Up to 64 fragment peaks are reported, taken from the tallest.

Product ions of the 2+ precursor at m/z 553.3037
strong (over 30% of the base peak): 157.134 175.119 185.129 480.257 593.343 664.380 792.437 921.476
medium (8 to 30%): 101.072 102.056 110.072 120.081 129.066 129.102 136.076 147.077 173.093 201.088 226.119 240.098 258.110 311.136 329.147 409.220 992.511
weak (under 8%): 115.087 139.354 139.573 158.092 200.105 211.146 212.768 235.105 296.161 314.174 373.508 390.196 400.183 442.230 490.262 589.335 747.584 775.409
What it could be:
#1 LAEQAIASFR (0.99)
Modifications: none | Calculated monoisotopic mass: 1104.5928 Da | Error: +0.1 ppm | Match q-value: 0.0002 | Organism: Cupriavidus necator | Neutral mass: 1104.593 Da
Fragment annotation: 175.119 (y1) | 409.220 (y3) | 480.257 (y4) | 593.343 (y5) | 664.380 (y6) | 792.437 (y7) | 921.476 (y8) | 992.511 (y9) | 185.129 (b2) | 314.174 (b3) | 442.230 (b4) | 158.092 (y1-NH3) | 775.409 (y7-NH3) | 296.161 (b3-H2O) | 157.134 (a2) | 173.093 (internal-AE-CO) | 200.105 (internal-QA) | 201.088 (internal-AE) | 240.098 (internal-EQ-H2O) | 258.110 (internal-EQ) | 311.136 (internal-AEQ-H2O) | 329.147 (internal-AEQ) | 400.183 (internal-AEQA) | 101.072 (imm. Q) | 102.056 (imm. E) | 120.081 (imm. F)

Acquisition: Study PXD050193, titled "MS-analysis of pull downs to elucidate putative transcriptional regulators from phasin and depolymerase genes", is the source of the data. Sample source (organism): Cupriavidus necator H16. Recorded for this sample: strain: Re2058/pCB113 (derived from H16); material: promoter pull-down eluate from crude protein extract; medium: mineral salts medium with canola oil and urea; treatment: promoter DNA pull-down. For digestion, trypsin was used. Acquired on Q Exactive HF. Fragment m/z values are singly charged equivalents where a charge could be assigned, and as recorded otherwise.